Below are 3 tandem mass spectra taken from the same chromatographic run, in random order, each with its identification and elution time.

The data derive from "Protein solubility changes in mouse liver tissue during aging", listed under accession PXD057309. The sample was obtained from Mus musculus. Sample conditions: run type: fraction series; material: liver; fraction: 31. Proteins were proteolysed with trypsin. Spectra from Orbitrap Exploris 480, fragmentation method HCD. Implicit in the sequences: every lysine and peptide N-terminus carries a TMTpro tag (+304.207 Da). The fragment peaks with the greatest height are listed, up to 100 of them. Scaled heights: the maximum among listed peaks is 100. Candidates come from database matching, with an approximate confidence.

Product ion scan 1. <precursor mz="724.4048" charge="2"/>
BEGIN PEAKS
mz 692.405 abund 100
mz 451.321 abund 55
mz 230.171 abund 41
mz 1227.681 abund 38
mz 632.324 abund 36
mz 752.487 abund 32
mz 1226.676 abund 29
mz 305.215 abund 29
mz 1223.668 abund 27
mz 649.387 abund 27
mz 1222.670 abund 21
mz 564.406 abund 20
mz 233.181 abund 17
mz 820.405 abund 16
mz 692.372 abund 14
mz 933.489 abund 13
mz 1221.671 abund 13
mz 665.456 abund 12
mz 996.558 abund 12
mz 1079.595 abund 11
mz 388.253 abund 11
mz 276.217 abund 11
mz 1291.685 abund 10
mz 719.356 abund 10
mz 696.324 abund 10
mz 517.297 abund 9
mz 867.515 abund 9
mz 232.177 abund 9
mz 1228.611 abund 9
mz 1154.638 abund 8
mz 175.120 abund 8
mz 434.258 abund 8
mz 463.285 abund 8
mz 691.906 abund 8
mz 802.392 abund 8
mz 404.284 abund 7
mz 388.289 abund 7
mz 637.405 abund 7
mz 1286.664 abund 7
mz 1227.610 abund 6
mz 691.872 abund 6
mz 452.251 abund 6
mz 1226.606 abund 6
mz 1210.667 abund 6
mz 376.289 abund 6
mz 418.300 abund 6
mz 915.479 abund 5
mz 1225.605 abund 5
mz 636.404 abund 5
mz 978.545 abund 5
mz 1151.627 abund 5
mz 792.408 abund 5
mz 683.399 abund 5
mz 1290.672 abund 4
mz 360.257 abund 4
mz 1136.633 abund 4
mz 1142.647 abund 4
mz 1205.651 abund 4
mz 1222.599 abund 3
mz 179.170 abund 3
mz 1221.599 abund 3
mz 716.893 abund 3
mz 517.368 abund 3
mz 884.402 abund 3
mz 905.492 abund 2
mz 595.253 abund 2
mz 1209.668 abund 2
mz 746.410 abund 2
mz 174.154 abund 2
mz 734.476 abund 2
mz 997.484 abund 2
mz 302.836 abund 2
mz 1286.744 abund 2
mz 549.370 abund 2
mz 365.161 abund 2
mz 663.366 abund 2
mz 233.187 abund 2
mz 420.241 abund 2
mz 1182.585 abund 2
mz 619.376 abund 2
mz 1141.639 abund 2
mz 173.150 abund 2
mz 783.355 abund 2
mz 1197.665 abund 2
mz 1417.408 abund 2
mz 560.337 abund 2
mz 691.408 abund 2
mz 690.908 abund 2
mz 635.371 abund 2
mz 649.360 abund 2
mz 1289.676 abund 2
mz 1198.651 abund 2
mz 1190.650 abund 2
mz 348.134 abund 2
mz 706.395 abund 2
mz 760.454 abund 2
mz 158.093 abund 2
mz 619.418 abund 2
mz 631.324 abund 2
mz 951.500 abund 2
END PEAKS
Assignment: M[+15.9949]EDSTLK
Reliability: 0.99
Runners-up: -
Fragment annotation: 451.321 = y1, 564.406 = y2, 665.456 = y3, 752.487 = y4, 867.515 = y5, 434.258 = y5^2+, 996.558 = y6, 452.251 = b1, 696.324 = b3, 783.355 = b4, 884.402 = b5, 997.484 = b6, 734.476 = y4-18, 978.545 = y6-18, 517.297 = b2-64, 632.324 = b3-64, 719.356 = b4-64, 820.405 = b5-64, 933.489 = b6-64, 692.405 = p-64^2+, 305.215 = intact tag
RT: 23.4 min

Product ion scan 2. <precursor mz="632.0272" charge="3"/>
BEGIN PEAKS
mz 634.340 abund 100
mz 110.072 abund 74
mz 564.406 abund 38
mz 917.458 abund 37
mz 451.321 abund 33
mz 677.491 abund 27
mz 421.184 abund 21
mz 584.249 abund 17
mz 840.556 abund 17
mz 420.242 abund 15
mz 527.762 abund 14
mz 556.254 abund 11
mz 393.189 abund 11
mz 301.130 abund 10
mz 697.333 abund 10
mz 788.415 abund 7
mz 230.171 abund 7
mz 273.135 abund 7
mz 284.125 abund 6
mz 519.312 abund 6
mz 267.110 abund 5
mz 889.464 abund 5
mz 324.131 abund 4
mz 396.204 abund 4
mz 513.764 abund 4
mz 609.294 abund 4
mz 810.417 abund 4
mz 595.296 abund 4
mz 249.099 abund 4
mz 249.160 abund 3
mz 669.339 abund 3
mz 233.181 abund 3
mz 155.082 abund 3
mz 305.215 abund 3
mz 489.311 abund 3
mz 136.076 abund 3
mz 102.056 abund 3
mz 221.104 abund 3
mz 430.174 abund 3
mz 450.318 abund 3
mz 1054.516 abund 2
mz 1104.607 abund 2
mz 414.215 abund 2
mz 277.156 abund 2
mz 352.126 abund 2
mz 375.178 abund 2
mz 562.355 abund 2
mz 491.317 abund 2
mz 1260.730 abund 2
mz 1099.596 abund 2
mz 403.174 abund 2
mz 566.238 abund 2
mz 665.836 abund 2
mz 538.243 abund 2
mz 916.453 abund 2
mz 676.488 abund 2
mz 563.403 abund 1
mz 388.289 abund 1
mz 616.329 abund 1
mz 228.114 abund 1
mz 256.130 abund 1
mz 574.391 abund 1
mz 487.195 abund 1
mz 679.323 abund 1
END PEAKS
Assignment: DVDPGEHYIIK
Reliability: 0.99
Runners-up: -
Fragment annotation: 451.321 = y1, 564.406 = y2, 677.491 = y3, 840.556 = y4, 489.311 = y5^2+, 1260.730 = y8, 420.242 = b1, 519.312 = b2, 634.340 = b3, 788.415 = b5, 917.458 = b6, 1054.516 = b7, 527.762 = b7^2+, 609.294 = b8^2+, 665.836 = b9^2+, 616.329 = b3-18, 491.317 = a2, 889.464 = a6, 155.082 = int. PG, 249.099 = int. EH-18, 249.160 = int. YI-28, 267.110 = int. EH, 273.135 = int. HY-28, 277.156 = int. YI, 284.125 = int. PGE, 301.130 = int. HY, 324.131 = int. GEH, 414.215 = int. HYI, 421.184 = int. PGEH, 430.174 = int. EHY, 487.195 = int. GEHY, 584.249 = int. PGEHY, 697.333 = int. PGEHYI, 102.056 = Imm-E, 110.072 = Imm-H, 136.076 = Imm-Y, 305.215 = intact tag
RT: 51.0 min

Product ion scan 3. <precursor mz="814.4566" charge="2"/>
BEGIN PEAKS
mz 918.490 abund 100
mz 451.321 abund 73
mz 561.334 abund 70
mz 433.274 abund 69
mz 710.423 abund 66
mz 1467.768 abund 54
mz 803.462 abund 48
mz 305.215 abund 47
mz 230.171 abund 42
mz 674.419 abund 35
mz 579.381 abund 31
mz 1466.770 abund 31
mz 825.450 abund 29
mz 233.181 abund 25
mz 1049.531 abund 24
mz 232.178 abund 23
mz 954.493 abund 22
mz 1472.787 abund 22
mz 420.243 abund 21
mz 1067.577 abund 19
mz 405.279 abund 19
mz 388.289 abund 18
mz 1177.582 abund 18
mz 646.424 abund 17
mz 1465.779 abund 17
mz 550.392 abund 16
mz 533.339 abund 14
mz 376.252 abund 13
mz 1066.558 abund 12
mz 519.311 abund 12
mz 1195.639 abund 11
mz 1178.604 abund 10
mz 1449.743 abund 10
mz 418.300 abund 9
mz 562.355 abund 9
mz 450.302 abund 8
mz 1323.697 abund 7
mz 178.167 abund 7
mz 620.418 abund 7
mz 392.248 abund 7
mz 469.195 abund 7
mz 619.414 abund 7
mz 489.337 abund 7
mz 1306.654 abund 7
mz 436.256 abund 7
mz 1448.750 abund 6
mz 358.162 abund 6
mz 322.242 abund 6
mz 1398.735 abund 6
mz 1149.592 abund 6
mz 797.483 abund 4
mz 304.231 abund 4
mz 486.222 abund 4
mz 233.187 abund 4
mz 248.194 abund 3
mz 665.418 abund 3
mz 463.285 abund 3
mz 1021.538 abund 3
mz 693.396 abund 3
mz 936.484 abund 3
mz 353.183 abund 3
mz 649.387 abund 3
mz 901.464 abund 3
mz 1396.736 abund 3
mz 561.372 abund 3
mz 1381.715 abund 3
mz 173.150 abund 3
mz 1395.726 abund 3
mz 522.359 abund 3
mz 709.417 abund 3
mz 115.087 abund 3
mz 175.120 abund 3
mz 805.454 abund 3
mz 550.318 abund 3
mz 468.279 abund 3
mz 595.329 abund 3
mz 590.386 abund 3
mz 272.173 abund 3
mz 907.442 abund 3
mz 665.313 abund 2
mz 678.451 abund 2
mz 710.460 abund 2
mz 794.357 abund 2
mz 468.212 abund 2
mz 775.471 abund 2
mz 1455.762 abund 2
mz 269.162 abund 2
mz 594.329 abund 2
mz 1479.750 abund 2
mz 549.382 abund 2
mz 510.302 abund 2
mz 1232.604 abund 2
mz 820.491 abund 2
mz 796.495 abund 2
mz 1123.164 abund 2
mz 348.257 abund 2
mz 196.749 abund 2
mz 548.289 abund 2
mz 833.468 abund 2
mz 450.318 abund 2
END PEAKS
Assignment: QQLEDMQK
Reliability: 0.99
Runners-up: -
Fragment annotation: 451.321 = y1, 579.381 = y2, 710.423 = y3, 825.450 = y4, 954.493 = y5, 1067.577 = y6, 1195.639 = y7, 433.274 = b1, 561.334 = b2, 674.419 = b3, 803.462 = b4, 918.490 = b5, 1049.531 = b6, 1177.582 = b7, 561.372 = y2-18, 562.355 = y2-17, 693.396 = y3-17, 936.484 = y5-18, 1178.604 = y7-17, 901.464 = b5-17, 405.279 = a1, 533.339 = a2, 646.424 = a3, 775.471 = a4, 1021.538 = a6, 1149.592 = a7, 805.454 = p-18^2+, 358.162 = int. LED, 486.222 = int. QLED, 305.215 = intact tag
RT: 34.4 min